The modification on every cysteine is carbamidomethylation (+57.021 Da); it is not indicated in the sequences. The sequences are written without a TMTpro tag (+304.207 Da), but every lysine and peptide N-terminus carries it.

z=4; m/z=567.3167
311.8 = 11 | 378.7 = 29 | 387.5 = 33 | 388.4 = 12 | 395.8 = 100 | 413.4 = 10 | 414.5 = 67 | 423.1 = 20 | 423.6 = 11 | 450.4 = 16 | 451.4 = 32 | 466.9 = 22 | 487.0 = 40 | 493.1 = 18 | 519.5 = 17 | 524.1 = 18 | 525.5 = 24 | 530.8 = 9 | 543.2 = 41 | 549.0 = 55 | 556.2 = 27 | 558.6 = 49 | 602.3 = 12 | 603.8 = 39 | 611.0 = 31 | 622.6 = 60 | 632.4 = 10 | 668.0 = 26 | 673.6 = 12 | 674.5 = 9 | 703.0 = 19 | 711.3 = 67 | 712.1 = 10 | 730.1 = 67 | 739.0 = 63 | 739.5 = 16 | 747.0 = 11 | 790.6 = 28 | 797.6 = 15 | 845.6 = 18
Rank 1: ALLATASQCQQPAGNK
Posterior probability: 99%
Calculated monoisotopic mass: 2265.2396 Da | Error: -0.9 ppm | Explained intensity: 52% | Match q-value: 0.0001 | Protein match: Adenylyl cyclase-associated protein 1 (Cap1, P40124) | Location: 84-99 | Protein's organism: Mus musculus | Order not shown by the fragments: A1-A4, P12-A13, G14-N15
Matched peaks: 395.8 (y5++), 711.3 (y10++), 730.1 (b11-H2O++), 739.0 (b11++), 622.6 (y3+), 603.8 (y8++), 451.4 (y1+), 611.0 (b9++), 790.6 (y5+), 668.0 (y9++), 524.1 (y7++), 845.6 (b6+), 797.6 (y12++), 673.6 (b4+), 311.8 (y3++), 747.0 (y11++), 530.8 (b8++)

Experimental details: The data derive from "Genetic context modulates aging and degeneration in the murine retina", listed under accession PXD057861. Sample origin: Mus musculus. Protein cleavage by trypsin. How were the spectra acquired? On Orbitrap Eclipse, using CID. Expect fragment mass errors of up to 0.5 m/z.